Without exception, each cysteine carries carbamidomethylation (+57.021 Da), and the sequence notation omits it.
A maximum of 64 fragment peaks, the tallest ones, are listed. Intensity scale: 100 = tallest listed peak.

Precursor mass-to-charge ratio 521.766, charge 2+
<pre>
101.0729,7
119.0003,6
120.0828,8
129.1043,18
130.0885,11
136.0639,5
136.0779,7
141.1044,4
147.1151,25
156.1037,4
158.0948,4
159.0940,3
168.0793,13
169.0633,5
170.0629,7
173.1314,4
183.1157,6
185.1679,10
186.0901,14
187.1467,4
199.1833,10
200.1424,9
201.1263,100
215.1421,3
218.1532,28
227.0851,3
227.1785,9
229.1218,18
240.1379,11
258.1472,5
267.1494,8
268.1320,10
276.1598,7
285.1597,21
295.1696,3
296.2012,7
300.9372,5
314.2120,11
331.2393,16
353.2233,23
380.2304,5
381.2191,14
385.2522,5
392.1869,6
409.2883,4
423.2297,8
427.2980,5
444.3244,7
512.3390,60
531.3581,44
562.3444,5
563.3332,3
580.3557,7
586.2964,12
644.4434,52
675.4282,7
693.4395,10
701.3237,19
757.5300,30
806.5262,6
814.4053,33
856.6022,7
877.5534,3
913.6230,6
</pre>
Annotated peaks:
- a2+, 201.1263
- y6+, 814.4053
- y1+, 147.1151
- y5+, 701.3237
- b2+, 229.1218
- y1-H2O+, 129.1043
- y4+, 586.2964
- a3+, 314.2120
- y1-NH3+, 130.0885
- F immonium, 120.0828
- y3+, 423.2297
- Y immonium, 136.0779
- y2+, 276.1598
- int(IDY), 392.1869
- y2-H2O+, 258.1472
Proposed peptides:
- DIIDYFEK, probability 99%
Theoretical neutral mass: 1041.5019 Da
Intensity explained: 35%
Bonds covered: 6 of 7
From protein: Cof-type HAD-IIB family hydrolase (BTBSAS_170012, A0A1D2KM66)
Location: 89-96
Measured neutral mass: 1041.517 Da
Probably mixed in: QGVILSIIAK, 2+, precursor 521.34. Ions: b2+ 186.0901, y2+ 218.1532, b3+ 285.1597, y3+ 331.2393, y4+ 444.3244, y5+ 531.3581, y6+ 644.4434, y7+ 757.5300, y8+ 856.6022, y9+ 913.6230

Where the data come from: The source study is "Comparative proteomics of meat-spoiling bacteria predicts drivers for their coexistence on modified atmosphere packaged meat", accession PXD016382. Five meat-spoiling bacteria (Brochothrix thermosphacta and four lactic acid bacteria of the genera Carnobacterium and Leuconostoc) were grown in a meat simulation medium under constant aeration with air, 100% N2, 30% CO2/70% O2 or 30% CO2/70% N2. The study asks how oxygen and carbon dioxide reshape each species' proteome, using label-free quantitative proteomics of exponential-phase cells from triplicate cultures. Sample conditions: material: bacterial cells; medium: meat simulation medium; time: exponential growth phase. Proteolysis: trypsin. How were the spectra acquired? On Q Exactive HF-X, using HCD.